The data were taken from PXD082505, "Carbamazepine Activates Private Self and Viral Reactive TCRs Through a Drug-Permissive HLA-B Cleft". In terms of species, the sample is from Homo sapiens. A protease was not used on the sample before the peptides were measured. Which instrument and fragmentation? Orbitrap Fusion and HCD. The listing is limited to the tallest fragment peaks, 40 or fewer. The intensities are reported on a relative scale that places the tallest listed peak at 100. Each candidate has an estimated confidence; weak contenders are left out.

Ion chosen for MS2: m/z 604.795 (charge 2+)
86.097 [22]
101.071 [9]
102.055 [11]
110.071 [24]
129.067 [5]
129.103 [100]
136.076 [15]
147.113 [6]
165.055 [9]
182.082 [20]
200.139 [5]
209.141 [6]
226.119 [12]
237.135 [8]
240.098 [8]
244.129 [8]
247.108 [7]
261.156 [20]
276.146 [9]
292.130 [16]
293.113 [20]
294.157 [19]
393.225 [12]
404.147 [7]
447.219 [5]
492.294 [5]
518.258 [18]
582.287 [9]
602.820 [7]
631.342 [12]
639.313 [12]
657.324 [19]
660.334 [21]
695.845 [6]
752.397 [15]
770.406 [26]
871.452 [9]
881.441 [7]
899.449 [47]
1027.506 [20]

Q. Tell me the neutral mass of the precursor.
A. 1207.575 Da, from (m/z − 1.00728) × 2.

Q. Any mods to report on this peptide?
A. The answer is no.

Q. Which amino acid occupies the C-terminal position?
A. Residue: tyrosine (Y).

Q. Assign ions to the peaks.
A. 182.082 = y1; 657.324 = b5; 770.406 = b6; 899.449 = b7; 1027.506 = b8; 292.130 = y2-H2O; 293.113 = y2-NH3; 639.313 = b5-H2O; 752.397 = b6-H2O; 881.441 = b7-H2O; 102.055 = a1; 871.452 = a7; 86.097 = immonium L/I; 101.071 = immonium Q; 136.076 = immonium Y

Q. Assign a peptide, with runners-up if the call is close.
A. EIREELEQY
Estimated probability: 0.99

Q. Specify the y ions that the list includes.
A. y1.

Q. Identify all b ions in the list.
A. b5, b6, b7 and b8.